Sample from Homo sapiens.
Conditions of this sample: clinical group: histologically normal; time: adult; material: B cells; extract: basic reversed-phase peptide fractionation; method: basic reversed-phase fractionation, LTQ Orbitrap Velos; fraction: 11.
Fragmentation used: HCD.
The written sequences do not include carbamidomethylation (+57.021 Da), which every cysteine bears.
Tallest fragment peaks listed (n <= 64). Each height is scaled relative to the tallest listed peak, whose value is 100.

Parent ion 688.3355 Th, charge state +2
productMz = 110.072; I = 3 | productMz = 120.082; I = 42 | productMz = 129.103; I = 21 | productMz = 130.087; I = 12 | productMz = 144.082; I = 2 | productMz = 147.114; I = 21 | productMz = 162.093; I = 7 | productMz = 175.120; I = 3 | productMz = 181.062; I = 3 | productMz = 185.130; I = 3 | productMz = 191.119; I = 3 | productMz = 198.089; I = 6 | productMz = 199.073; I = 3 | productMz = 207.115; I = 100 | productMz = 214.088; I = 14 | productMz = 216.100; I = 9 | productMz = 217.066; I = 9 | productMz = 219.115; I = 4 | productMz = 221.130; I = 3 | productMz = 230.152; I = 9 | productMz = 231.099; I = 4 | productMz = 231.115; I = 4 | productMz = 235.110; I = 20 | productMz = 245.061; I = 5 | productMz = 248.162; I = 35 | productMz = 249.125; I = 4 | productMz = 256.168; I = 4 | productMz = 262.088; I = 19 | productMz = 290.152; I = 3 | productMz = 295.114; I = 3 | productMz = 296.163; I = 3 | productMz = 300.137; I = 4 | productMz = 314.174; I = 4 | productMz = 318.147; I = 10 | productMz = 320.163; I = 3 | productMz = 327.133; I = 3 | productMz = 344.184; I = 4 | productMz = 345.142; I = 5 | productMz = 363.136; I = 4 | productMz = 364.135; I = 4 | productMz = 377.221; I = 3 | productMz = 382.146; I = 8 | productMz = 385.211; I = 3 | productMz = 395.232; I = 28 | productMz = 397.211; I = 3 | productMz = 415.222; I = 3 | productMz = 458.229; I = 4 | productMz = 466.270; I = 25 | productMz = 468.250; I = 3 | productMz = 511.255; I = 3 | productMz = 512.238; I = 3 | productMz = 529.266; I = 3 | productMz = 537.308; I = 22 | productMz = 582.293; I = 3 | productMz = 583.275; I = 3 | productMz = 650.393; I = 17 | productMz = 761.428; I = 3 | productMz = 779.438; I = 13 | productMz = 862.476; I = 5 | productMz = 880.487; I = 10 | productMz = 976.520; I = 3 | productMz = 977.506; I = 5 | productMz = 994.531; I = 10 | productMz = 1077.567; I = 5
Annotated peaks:
- 147.114: y1 +K
- 248.162: y2 +T
- 395.232: y3 +F
- 466.270: y4 +A
- 537.308: y5 +A
- 650.393: y6 +L
- 779.438: y7 +E
- 880.487: y8 +T
- 994.531: y9 +N
- 235.110: b2 +SF
- 382.146: b3 +M[Oxidation]
- 129.103: y1-H2O
- 130.087: y1-NH3
- 230.152: y2-H2O
- 377.221: y3-H2O
- 761.428: y7-H2O
- 862.476: y8-H2O
- 976.520: y9-H2O
- 977.506: y9-NH3
- 1077.567: y10-CH4SO
- 318.147: b3-CH4SO
- 364.135: b3-H2O
- 207.115: a2
- 185.130: int LA
- 191.119: int AF-CO
- 198.089: int NT-H2O
- 216.100: int NT
- 219.115: int AF
- 221.130: int FT-CO
- 231.099: int TE
- 231.115: int FT-H2O
- 249.125: int FT
- 256.168: int LAA
- 262.088: int M[Oxidation]N
- 290.152: int AAF
- 295.114: int FM[Oxidation]
- 296.163: int ELA-H2O
- 314.174: int ELA
- 320.163: int AFT
- 327.133: int NTE-H2O
- 344.184: int TEL
- 345.142: int NTE
- 363.136: int M[Oxidation]NT
- 385.211: int ELAA
- 415.222: int TELA
- 458.229: int NTEL
- 120.082: immonium F
Proposed peptide: SFM[Oxidation]NTELAAFTK
Chance of being right: 0.99
Lower-ranked matches: n/a
PTMs: oxidation on M3 | Molecular formula: C61H94N14O20S | Calculated mass: 1374.6490 Da | Precursor mass error: +5.4 ppm